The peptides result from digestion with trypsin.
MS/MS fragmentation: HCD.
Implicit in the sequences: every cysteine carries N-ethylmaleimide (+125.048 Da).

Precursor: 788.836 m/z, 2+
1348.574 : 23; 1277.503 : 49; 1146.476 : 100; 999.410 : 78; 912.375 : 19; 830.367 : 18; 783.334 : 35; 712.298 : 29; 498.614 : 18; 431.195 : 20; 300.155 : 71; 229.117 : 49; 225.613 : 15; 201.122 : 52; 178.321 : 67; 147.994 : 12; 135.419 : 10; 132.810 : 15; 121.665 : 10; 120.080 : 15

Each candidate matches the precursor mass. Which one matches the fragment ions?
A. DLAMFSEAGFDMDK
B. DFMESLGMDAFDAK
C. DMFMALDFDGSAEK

Option A. b and y ions with a match: 9 for A, 0 for B and 0 for C.

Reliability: 0.99
Fragment ions:
120.080  immonium F
201.122  a2
229.117  b2
300.155  b3
431.195  b4
712.298  y6
783.334  y7
912.375  y8
999.410  y9
1146.476  y10
1277.503  y11